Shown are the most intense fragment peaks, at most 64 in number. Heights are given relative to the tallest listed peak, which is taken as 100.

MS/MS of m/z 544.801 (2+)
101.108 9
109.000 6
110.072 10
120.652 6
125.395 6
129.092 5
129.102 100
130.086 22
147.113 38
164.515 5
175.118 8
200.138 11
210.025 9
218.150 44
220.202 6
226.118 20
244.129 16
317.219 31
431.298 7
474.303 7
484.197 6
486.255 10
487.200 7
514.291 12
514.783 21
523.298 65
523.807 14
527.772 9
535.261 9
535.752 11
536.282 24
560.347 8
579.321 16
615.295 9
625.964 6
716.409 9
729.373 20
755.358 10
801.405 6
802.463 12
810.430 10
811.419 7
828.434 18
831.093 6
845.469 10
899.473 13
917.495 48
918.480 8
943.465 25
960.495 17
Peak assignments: 147.113 is y1 +K | 218.150 is y2 +A | 317.219 is y3 +V | 474.303 is y4 +R[Deamidated] | 845.469 is y7 +ELE | 960.495 is y8 +D | 244.129 is b2 +KD | 486.255 is b4 +EL | 615.295 is b5 +E | 129.102 is y1-H2O | 130.086 is y1-NH3 | 200.138 is y2-H2O | 828.434 is y7-NH3 | 943.465 is y8-NH3 | 226.118 is b2-H2O | 755.358 is b6-NH3 | 101.108 is a1 | 536.282 is p-NH3++ | 487.200 is int. DELE
Shortlist:
  KDELER[Deamidated]VAK, probability 90%
Modified residues: citrullination on R6
Molecular formula: C46H81N13O17
Calculated mass: 1087.5873 Da
Explained intensity: 53%
Bond coverage: 7 of 8
Source protein: Small ribosomal subunit protein uS7 (RPS5, P46782)
Position in protein: 193-201
Taxon: Homo sapiens
Observed mass: 1087.587 Da

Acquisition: The digestion used trypsin. Note that the data were acquired on Q Exactive with HCD fragmentation.